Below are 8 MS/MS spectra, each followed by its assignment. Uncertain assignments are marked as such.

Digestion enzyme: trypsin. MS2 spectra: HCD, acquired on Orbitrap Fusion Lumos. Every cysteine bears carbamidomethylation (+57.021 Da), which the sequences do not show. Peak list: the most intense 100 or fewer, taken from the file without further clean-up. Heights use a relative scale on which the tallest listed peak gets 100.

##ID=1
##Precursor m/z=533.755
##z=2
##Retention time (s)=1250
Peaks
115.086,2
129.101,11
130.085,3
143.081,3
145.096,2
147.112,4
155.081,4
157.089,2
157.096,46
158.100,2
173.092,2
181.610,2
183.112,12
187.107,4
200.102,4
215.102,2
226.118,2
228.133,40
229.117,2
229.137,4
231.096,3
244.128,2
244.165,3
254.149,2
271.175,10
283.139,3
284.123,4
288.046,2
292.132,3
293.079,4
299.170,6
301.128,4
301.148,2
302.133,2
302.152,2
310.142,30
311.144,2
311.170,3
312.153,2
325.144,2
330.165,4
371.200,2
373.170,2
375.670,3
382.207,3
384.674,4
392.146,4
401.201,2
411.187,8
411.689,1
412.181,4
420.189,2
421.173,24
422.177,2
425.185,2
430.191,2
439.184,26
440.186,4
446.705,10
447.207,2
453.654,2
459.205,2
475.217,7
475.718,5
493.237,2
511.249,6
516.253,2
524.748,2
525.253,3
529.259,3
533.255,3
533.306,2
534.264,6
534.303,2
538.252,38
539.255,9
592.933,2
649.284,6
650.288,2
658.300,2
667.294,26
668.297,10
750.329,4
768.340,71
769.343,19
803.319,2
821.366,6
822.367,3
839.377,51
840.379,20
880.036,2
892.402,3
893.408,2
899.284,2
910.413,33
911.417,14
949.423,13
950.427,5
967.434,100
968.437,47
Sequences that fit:
  VGAATEVEM(diox)K	0.90
Measured neutral mass: 1065.495 Da | Order not shown by the fragments: none
Peak labels: y1 = 147.112, y2 = 310.142, y3 = 439.184, y4 = 538.252, y5 = 667.294, y6 = 768.340, y6^2 = 384.674, y7 = 839.377, y7^2 = 420.189, y8 = 910.413, y9 = 967.434, b2 = 157.096, b3 = 228.133, b4 = 299.170, b6 = 529.259, y1-NH3 = 130.085, y2-H2O = 292.132, y3-H2O = 421.173, y5-H2O = 649.284, y5-H2O^2 = 325.144, y6-H2O = 750.329, y6-H2O^2 = 375.670, y7-H2O = 821.366, y7-H2O^2 = 411.187, y8-H2O = 892.402, y8-H2O^2 = 446.705, y9-H2O = 949.423, y9-H2O^2 = 475.217, b5-H2O = 382.207, b6-H2O = 511.249, a2 = 129.101, a4 = 271.175, p-H2O^2 = 524.748, int. AA-CO = 115.086, int. AA = 143.081, int. AT-CO = 145.096, int. AT-H2O = 155.081, int. AT = 173.092, int. GAA = 200.102, int. AAT-H2O = 226.118, int. EV = 229.117, int. TE = 231.096, int. AAT = 244.128, int. ATE-H2O = 284.123, int. EM(diox) = 293.079, int. GAAT = 301.148, int. ATE = 302.133, int. TEV-H2O = 312.153, int. TEV = 330.165, int. AATE = 373.170, int. VEM(diox) = 392.146, int. ATEV = 401.201, int. TEVE = 459.205, b2+i = 158.100, b3+i = 229.137, y2+i = 311.144, y7-H2O^2+i = 411.689, y3-H2O+i = 422.177, y3+i = 440.186, y8-H2O^2+i = 447.207, y9-H2O^2+i = 475.718, y4+i = 539.255, y5-H2O+i = 650.288, y5+i = 668.297, y6+i = 769.343, y7-H2O+i = 822.367, y7+i = 840.379, y8-H2O+i = 893.408, y8+i = 911.417, y9-H2O+i = 950.427, y9+i = 968.437

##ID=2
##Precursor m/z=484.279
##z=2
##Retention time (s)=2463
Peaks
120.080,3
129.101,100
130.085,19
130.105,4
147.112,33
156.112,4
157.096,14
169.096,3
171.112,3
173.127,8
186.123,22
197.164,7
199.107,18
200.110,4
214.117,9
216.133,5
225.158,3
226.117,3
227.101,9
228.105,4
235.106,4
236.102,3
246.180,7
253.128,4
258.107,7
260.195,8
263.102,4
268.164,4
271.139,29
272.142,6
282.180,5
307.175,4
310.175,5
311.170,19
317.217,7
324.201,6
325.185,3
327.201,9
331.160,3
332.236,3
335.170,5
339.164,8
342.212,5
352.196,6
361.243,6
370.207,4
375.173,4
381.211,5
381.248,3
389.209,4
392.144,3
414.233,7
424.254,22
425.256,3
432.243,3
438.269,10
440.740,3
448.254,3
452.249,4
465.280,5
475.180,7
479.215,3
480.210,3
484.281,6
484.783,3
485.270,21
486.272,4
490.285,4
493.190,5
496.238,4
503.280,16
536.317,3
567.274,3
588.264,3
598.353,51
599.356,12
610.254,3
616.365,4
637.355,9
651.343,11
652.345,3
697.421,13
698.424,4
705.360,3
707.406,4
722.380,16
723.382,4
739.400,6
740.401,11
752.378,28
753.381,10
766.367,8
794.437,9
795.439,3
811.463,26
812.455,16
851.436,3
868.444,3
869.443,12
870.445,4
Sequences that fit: unknown
Measured neutral mass: 966.543 Da

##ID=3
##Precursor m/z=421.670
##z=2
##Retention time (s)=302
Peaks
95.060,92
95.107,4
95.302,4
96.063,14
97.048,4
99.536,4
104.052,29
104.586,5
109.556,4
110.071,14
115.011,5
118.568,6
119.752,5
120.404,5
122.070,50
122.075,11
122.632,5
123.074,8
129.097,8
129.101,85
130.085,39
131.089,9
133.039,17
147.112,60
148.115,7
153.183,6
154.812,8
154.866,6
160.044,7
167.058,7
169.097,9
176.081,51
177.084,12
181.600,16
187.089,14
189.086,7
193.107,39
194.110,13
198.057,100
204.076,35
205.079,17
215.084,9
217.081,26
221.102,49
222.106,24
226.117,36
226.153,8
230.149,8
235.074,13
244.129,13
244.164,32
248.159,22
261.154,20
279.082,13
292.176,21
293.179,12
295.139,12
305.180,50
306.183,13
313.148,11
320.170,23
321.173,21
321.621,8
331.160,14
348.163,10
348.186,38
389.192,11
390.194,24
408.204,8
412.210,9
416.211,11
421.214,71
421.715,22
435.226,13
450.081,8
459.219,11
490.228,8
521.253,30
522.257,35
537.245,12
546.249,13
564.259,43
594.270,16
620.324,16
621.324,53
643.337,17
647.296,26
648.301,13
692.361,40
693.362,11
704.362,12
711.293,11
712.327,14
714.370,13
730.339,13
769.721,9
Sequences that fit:
  MM(ox)SESNK	0.80
  M(ox)MSESNK	0.20
Positional isomers that this scan does not fully resolve.
Measured neutral mass: 841.325 Da
Peak labels for the leading candidate: y1 = 147.112, y2 = 261.154, y3 = 348.186, y5 = 564.259, y6 = 711.293, b2 = 279.082, y1-H2O = 129.101, y1-NH3 = 130.085, y2-NH3 = 244.129, y3-NH3 = 331.160, y4-H2O = 459.219, y5-H2O = 546.249, y6-CH4SO = 647.296, b2-CH4SO = 215.084, immonium M = 104.052, y1-NH3+i = 131.089, y1+i = 148.115, y6-CH4SO+i = 648.301

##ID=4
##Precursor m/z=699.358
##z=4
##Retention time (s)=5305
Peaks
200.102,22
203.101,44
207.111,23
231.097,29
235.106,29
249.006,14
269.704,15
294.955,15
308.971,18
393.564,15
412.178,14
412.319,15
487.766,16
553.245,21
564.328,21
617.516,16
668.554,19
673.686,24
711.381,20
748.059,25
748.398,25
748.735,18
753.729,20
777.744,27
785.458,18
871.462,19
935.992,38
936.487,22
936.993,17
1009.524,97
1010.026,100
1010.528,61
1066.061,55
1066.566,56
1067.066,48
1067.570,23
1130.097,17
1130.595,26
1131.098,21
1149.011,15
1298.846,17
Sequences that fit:
  TESFAQLFEES(fo)LKEIETRPGSIVR	0.15
  TESFAQLFEESLK(fo)EIETRPGSIVR	0.15
Positional isomers that this scan does not fully resolve.
Measured neutral mass: 2793.403 Da
Peak labels for the leading candidate: y10^2 = 564.328, y15^2 = 871.462, y16^2 = 935.992, y17^2 = 1009.524, y18^2 = 1066.061, y19^2 = 1130.097, y19^3 = 753.729, b2 = 231.097, a2 = 203.101, int. AQ = 200.102, int. SF-CO = 207.111, int. SF = 235.106, y16^2+i = 936.487, y16^2+2i = 936.993, y17^2+i = 1010.026, y17^2+2i = 1010.528, y18^2+i = 1066.566, y18^2+2i = 1067.066, y18^2+3i = 1067.570, y19^2+i = 1130.595, y19^2+2i = 1131.098

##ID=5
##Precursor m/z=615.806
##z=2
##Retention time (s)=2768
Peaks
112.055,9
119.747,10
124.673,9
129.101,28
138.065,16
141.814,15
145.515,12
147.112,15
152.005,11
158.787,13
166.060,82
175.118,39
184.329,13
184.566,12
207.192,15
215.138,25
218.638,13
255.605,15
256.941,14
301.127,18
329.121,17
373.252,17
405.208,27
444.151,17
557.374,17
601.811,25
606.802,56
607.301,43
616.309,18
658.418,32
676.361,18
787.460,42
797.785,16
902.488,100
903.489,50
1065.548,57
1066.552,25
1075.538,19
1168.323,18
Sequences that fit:
  (fo)-HYDETLAVVR	0.90
Measured neutral mass: 1229.597 Da | Order not shown by the fragments: L6-A7
Peak labels: y1 = 175.118, y3 = 373.252, y5 = 557.374, y6 = 658.418, y7 = 787.460, y8 = 902.488, y9 = 1065.548, b1 = 166.060, b2 = 329.121, b3 = 444.151, a1 = 138.065, a2 = 301.127, p-H2O^2 = 606.802, int. TL = 215.138, p-H2O^2+i = 607.301, y8+i = 903.489, y9+i = 1066.552

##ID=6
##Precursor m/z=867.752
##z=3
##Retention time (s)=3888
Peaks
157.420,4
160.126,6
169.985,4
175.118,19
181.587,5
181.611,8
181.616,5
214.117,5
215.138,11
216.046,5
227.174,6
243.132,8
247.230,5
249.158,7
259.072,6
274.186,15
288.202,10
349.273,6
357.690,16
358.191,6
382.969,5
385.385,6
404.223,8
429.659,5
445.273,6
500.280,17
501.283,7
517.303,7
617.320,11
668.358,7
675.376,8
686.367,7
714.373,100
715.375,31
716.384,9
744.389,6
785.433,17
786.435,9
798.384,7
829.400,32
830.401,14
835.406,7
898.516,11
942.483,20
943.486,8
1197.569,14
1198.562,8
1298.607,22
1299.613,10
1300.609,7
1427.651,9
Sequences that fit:
  TDLDKLVIEM(ox)ETN(-nh3)GTIDPEEAIR	0.70
Measured neutral mass: 2600.234 Da
Peak labels: y1 = 175.118, y2 = 288.202, y5 = 617.320, y6 = 714.373, y6^2 = 357.690, y7 = 829.400, y8 = 942.483, y11 = 1197.569, y12 = 1298.607, y13 = 1427.651, b6 = 686.367, b7 = 785.433, b8 = 898.516, b6-H2O = 668.358, int. TI = 215.138, int. IE = 243.132, y6^2+i = 358.191, y6+i = 715.375, y6+2i = 716.384, b7+i = 786.435, y7+i = 830.401, y8+i = 943.486, y11+i = 1198.562, y12+i = 1299.613, y12+2i = 1300.609

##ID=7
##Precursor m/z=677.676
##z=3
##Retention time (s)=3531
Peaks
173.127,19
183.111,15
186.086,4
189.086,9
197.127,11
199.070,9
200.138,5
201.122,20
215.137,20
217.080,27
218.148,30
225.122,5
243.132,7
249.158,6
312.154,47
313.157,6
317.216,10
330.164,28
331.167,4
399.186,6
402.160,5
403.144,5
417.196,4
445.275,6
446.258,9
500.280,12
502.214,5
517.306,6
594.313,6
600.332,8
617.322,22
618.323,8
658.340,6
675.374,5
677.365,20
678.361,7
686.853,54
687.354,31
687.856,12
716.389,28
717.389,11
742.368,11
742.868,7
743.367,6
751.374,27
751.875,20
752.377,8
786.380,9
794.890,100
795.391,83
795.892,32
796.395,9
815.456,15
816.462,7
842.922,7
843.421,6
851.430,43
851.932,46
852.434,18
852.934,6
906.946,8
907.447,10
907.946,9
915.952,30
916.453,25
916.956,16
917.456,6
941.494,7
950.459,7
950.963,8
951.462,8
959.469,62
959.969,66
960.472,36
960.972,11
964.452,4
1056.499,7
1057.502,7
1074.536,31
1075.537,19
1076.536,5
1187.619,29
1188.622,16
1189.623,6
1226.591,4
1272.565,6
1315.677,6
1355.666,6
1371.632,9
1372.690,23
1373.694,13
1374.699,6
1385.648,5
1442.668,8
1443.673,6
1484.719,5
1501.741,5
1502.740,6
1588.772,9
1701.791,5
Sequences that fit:
  ISELSEGQIDT(fo)LRDEVAK	0.90
Measured neutral mass: 2030.006 Da | Order not shown by the fragments: D10-D14, A17-K18
Peak labels: y2 = 218.148, y3 = 317.216, y4 = 446.258, y9 = 1074.536, y10 = 1187.619, y10^2 = 594.313, y11 = 1315.677, y11^2 = 658.340, y12 = 1372.690, y12^2 = 686.853, y13 = 1501.741, y13^2 = 751.374, y14 = 1588.772, y14^2 = 794.890, y15^2 = 851.430, y16^2 = 915.952, y17^2 = 959.469, b2 = 201.122, b3 = 330.164, b16^2 = 907.447, y2-H2O = 200.138, y8-H2O = 941.494, y12-NH3 = 1355.666, y13-NH3 = 1484.719, y13-H2O^2 = 742.368, y14-NH3^2 = 786.380, y15-NH3^2 = 842.922, y16-H2O^2 = 906.946, y17-H2O^2 = 950.459, b2-H2O = 183.111, b3-H2O = 312.154, a2 = 173.127, int. GQ = 186.086, int. SE-CO = 189.086, int. SE-H2O = 199.070, int. EL-CO = 215.137, int. SE = 217.080, int. EL-H2O = 225.122, int. EL = 243.132, int. SEGQ = 402.160, int. SELS = 417.196, b3-H2O+i = 313.157, b3+i = 331.167, y12^2+i = 687.354, y12^2+2i = 687.856, y13-H2O^2+i = 742.868, y13-H2O^2+2i = 743.367, y13^2+i = 751.875, y13^2+2i = 752.377, y14^2+i = 795.391, y14^2+2i = 795.892, y14^2+3i = 796.395, y15-NH3^2+i = 843.421, y15^2+i = 851.932, y15^2+2i = 852.434, y15^2+3i = 852.934, b16^2+i = 907.946, y16^2+i = 916.453, y16^2+2i = 916.956, y16^2+3i = 917.456, y17-H2O^2+i = 950.963, y17-H2O^2+2i = 951.462, y17^2+i = 959.969, y17^2+2i = 960.472, y17^2+3i = 960.972, y9+i = 1075.537, y9+2i = 1076.536, y10+i = 1188.622, y10+2i = 1189.623, y12+i = 1373.694, y12+2i = 1374.699, y13+i = 1502.740

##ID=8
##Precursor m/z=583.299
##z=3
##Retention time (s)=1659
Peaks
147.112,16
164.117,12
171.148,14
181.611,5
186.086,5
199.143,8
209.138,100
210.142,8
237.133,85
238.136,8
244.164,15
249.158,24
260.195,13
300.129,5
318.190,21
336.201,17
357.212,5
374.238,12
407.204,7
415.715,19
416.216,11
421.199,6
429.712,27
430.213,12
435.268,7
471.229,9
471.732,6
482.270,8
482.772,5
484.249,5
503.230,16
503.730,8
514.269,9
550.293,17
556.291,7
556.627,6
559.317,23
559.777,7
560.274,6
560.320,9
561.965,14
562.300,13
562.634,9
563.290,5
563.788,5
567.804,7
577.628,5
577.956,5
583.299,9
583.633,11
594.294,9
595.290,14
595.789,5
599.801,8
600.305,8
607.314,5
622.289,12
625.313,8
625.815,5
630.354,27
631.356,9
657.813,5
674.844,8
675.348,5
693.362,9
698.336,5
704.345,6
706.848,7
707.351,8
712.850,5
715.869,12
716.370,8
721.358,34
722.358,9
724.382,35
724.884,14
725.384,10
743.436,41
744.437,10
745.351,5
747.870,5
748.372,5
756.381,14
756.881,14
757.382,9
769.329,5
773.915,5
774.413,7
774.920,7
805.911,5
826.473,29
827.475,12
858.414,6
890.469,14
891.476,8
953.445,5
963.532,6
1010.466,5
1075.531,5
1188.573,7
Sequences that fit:
  HVVVDGNHM(ox)LAGQNLK	0.99
Measured neutral mass: 1746.875 Da | Order not shown by the fragments: G12-Q13
Peak labels: y1 = 147.112, y2 = 260.195, y3 = 374.238, y5 = 559.317, y6 = 630.354, y7 = 743.436, y8 = 890.469, y9^2 = 514.269, y11^2 = 599.801, y13^2 = 706.848, y14^2 = 756.381, y15^2 = 805.911, b2 = 237.133, b3 = 336.201, b4 = 435.268, b5 = 550.293, b6 = 607.314, b7 = 721.358, b8 = 858.414, b8^2 = 429.712, b9^2 = 503.230, b11^2 = 595.290, y3-NH3 = 357.212, y8-CH4SO = 826.473, y9-CH4SO = 963.532, y9-CH4SO^2 = 482.270, y11-CH4SO^2 = 567.804, y13-CH4SO^2 = 674.844, y13-NH3^2 = 698.336, y14-CH4SO^2 = 724.382, y14-NH3^2 = 747.870, y15-CH4SO^2 = 773.915, b3-H2O = 318.190, b8-NH3^2 = 421.199, a2 = 209.138, a7 = 693.362, p-CH4SO^3 = 561.965, p-NH3^3 = 577.628, p^3 = 583.299, int. VV-CO = 171.148, int. GQ = 186.086, int. VV = 199.143, int. GQN = 300.129, a2+i = 210.142, b2+i = 238.136, b8^2+i = 430.213, y9-CH4SO^2+i = 482.772, b9^2+i = 503.730, y5+i = 560.320, p-CH4SO^3+i = 562.300, p-CH4SO^3+2i = 562.634, p^3+i = 583.633, b11^2+i = 595.789, y11^2+i = 600.305, y6+i = 631.356, y13-CH4SO^2+i = 675.348, y13^2+i = 707.351, b7+i = 722.358, y14-CH4SO^2+i = 724.884, y14-CH4SO^2+2i = 725.384, y7+i = 744.437, y14-NH3^2+i = 748.372, y14^2+i = 756.881, y14^2+2i = 757.382, y15-CH4SO^2+i = 774.413, y15-CH4SO^2+2i = 774.920, y8-CH4SO+i = 827.475, y8+i = 891.476